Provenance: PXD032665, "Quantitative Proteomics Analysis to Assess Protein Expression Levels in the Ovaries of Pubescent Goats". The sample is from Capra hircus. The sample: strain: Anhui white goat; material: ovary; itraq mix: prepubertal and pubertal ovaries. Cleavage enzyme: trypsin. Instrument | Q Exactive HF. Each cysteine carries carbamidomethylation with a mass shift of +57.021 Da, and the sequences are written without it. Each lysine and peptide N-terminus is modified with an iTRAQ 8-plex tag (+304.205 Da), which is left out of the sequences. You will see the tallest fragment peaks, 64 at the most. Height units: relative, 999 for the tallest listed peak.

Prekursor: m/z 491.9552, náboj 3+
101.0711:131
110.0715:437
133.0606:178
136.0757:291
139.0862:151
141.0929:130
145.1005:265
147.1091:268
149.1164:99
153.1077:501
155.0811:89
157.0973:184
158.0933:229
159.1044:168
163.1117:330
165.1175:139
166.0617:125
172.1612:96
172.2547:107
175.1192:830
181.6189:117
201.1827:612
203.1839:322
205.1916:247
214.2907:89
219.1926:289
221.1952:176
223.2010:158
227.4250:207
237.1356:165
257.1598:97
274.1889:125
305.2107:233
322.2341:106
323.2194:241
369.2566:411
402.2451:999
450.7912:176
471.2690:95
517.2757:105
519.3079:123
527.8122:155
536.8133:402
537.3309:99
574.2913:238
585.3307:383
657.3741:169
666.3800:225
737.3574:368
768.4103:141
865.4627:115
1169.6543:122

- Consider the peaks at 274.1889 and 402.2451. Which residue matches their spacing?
  Difference 128.0562, in line with glutamine (Q) (residue mass 128.0586).

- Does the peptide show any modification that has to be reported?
  Affirmative: deamidation on N4.

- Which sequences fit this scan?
  KYGN[Deamidated]QVR
Posterior probability: 99%
Also possible: none in contention

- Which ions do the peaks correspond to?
  402.2451 is y3 | 175.1192 is y1 | 369.2566 is b1(2+) | 536.8133 is b4(2+) | 737.3574 is y6 | 136.0757 is Y immonium | 574.2913 is y5 | 305.2107 is tag ion | 158.0933 is y1-17 | 450.7912 is b2(2+) | 527.8122 is b4-18(2+) | 101.0711 is Q immonium | 274.1889 is y2 | 517.2757 is y4 | 257.1598 is y2-17

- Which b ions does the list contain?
  b1, b2 and b4.